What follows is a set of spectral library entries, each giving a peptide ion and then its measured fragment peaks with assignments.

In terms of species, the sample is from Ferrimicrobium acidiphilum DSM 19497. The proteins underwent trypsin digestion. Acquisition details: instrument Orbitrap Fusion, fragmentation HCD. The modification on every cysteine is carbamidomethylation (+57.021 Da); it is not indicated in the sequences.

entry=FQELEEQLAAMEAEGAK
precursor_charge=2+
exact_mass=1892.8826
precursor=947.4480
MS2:
152.235,0.151 / 166.863,0.162 / 173.385,0.853 / 173.404,0.735 / 276.136,0.526 b2
405.178,0.542 b3 / 604.296,0.259 y6 / 806.374,0.427 y8 / 877.417,1.000 y9 / 878.407,0.403
909.385,0.273 / 990.492,0.278 y10 / 1118.555,0.523 y11 / 1247.592,0.555 y12 / 1376.646,0.717 y13
1489.734,0.293 y14 / 1618.774,0.487 y15 / 1897.080,0.272
END
Estimated confidence: almost certain